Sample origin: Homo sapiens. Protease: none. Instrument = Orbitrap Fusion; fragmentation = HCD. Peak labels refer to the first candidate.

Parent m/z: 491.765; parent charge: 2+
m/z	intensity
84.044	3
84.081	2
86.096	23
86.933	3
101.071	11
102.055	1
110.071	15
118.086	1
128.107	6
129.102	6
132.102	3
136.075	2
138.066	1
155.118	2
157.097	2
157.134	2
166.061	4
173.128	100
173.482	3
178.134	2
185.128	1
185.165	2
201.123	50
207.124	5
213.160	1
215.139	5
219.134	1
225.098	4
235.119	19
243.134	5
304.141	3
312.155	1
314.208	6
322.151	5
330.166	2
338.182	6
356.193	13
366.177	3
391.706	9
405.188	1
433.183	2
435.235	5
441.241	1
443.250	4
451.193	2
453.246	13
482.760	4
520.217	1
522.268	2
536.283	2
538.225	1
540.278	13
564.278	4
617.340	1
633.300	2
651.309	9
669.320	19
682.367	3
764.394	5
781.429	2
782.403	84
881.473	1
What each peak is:
173.128: a2
782.403: y7
201.123: b2
86.096: imm(L/I)
235.119: int(PH)
669.320: y6
110.071: imm(H)
356.193: y3
540.278: y5
453.246: y4
651.309: y6-H2O
391.706: y7^2+
314.208: b3
338.182: y3-H2O
764.394: b7
207.124: int(PH-CO)
243.134: int(LE)
435.235: y4-H2O
322.151: int(SPH)
215.139: int(LE-CO)
482.760: precursor-H2O^2+
225.098: int(HS)
443.250: b4
304.141: int(SPH-H2O)
84.044: imm(E-H2O)
132.102: y1
522.268: y5-H2O
185.165: int(VL-CO)
451.193: int(ESPH)
330.166: int(LES)
213.160: int(VL)
441.241: y8^2+
219.134: y2
881.473: y8
312.155: int(LES-H2O)
102.055: imm(E)
Top hit: TVLESPHSL, 99%
Modifications: none; Elemental formula: C43H71N11O15; Monoisotopic mass: 981.5131 Da; Intensity explained: 86%; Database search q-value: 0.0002; Protein match: E3 ubiquitin-protein ligase HUWE1 (HUWE1, Q7Z6Z7); Protein's organism: Homo sapiens; Precursor neutral mass: 981.515 Da; Stretches of unproven order: none